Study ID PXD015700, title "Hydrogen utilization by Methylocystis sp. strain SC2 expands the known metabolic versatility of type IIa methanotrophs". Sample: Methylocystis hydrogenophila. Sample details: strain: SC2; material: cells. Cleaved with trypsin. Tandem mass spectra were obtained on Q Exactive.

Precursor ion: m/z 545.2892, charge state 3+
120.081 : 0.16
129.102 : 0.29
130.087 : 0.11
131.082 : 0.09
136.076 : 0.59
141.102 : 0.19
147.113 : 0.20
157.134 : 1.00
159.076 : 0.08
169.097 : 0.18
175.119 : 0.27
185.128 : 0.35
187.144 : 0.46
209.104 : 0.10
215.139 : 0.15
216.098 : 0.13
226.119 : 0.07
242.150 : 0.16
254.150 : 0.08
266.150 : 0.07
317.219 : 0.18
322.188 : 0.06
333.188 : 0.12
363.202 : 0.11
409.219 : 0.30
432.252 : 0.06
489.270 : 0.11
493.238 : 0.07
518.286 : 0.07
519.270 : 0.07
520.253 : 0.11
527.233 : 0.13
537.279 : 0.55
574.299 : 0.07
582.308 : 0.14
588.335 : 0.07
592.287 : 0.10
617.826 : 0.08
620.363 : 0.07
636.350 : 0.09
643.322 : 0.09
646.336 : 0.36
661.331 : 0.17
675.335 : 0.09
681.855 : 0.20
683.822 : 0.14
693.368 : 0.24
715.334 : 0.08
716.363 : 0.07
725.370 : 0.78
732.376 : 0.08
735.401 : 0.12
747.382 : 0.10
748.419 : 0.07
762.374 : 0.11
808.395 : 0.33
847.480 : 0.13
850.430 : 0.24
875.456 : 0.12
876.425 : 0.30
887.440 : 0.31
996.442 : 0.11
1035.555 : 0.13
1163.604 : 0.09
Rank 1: ALSAGAGAGKDFVGDGIK, confident, 99%
Elemental formula: C71H116N20O24
Theoretical neutral mass: 1632.8471 Da
Explained intensity: 42%
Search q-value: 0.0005
Protein match: ATP synthase subunit b (atpF, A0ABX6EFT6)
Protein positions: 135-152
Observed mass: 1632.846 Da
Fragment ions: 157.134 a2; 725.370 y16++; 646.336 y14++; 185.128 b2; 129.102 y1-H2O; 850.430 y8; 681.855 y15++; 147.113 y1; 317.219 y3; 120.081 Imm-F; 582.308 y12++; 1035.555 y10; 216.098 int. SAG; 735.401 y7; 489.270 y5; 130.087 y1-NH3; 1163.604 y12; 617.826 y13++; 254.150 b3-H2O; 588.335 y6; 716.363 y16-H2O++
Probably mixed in: APPPPGGSYDGVQSFR/3 at m/z 544.60, with 169.097 b2; 175.119 y1; 266.150 b3; 322.188 y2; 363.202 b4; 409.219 y3; 537.279 y4; 574.299 b7; 636.350 y5; 661.331 b8; 693.368 y6; 808.395 y7; 996.442 b11